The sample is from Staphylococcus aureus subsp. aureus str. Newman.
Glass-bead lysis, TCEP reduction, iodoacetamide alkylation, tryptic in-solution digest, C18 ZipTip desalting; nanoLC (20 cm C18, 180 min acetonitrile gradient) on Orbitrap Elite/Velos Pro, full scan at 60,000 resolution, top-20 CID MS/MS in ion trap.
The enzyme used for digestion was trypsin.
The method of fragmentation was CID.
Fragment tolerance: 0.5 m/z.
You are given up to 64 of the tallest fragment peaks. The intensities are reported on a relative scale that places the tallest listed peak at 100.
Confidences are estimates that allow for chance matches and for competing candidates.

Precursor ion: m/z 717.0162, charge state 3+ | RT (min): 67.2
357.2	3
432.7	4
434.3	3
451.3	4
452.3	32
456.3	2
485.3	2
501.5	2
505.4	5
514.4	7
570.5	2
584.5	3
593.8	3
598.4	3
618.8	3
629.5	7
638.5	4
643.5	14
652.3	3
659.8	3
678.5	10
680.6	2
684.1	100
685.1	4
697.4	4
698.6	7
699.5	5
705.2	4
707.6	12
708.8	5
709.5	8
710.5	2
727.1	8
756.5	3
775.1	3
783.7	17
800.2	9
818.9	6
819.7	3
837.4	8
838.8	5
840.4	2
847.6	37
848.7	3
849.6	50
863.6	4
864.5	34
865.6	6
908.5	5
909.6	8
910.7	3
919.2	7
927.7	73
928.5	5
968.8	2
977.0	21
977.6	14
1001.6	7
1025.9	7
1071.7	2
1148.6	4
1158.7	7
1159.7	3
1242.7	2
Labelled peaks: 452.3 [y4], 638.5 [y6], 864.5 [y8], 1001.6 [y9], 727.1 [y13++], 783.7 [y14++], 847.6 [y16++], 927.7 [y17++], 977.0 [y18++], 456.3 [b4], 584.5 [b6], 697.4 [b7], 1148.6 [b11], 643.5 [b12++], 849.6 [b16++], 434.3 [y4-H2O], 865.6 [y8 iso1]
Assignment: VPVC[Carbamidomethyl]GAISSYNHPEADIGPR[Label:13C(6)15N(4)], 99%
Elemental formula: C86[13C]6H143N23[15N]4O30S | Calculated monoisotopic mass: 2148.0298 Da | Matched intensity: 50% | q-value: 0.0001 | Taxon: Staphylococcus aureus | Observed mass: 2148.027 Da | Residues whose order the peaks leave open: V1-P2, G5-A6, S8-N11, P13-E14, A15-D16, I17-R20